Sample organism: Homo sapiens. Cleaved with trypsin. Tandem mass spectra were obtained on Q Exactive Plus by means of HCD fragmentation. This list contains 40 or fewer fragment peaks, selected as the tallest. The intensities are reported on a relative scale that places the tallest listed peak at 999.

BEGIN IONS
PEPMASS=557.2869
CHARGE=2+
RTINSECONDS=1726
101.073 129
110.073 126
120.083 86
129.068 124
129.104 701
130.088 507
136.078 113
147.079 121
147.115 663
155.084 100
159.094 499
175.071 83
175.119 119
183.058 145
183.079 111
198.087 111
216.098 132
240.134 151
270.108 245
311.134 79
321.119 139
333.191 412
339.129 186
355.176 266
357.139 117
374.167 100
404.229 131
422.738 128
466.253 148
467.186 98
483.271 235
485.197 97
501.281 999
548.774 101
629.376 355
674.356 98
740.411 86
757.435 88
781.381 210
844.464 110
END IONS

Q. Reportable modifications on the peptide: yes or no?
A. Yes, list cyclisation to pyroglutamate on the N-terminus.

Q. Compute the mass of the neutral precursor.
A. M = (m/z − 1.00728) × 2 = 1112.559 Da.

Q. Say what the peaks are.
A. y1-NH3 130.088 | y1 147.115 | a2 155.084 | Imm-W 159.094 | internal SS 175.071 | b2 183.079 | internal SQ-H2O 198.087 | internal SQ 216.098 | b3 270.108 | y2 333.191 | b4-H2O 339.129 | internal PAW 355.176 | b4 357.139 | internal ASSQ 374.167 | y3 404.229 | y7 2+ 422.738 | y8 2+ 466.253 | b5-H2O 467.186 | y4-H2O 483.271 | b5 485.197 | y4 501.281 | prec-NH3 2+ 548.774 | y5 629.376 | y6-NH3 740.411 | y6 757.435 | b8 781.381 | y7 844.464

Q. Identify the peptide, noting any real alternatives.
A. (pyro)-QASSQKPAWK
ID confidence: high
Close rivals: none